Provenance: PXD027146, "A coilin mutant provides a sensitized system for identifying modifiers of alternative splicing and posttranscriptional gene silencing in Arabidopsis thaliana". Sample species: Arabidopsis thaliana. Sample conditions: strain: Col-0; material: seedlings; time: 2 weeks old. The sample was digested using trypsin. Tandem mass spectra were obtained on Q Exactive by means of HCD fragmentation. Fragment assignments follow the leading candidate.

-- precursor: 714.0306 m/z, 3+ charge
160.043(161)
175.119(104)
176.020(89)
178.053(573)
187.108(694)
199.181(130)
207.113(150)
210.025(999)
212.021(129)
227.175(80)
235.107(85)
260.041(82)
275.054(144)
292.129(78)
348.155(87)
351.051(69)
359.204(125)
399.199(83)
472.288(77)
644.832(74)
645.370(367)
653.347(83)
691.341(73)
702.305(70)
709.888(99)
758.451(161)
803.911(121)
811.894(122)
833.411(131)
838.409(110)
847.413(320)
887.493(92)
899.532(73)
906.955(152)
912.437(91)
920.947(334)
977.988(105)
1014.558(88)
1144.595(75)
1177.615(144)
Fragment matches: 187.108 [y2], 702.305 [b6], 912.437 [b8], 691.341 [b12^2], 811.894 [b15^2], 847.413 [b16^2], 920.947 [b17^2], 838.409 [b16-H2O^2]
Best candidate: FLSC(+57.02)HGPLANRQPGSAFLPA
Match confidence: strong
Mods: carbamidomethylation on C4
Formula: C96H146N28O26S
Matched intensity: 27%
Bonds covered: 7 of 19
Peptide ends: one end was not made by the enzyme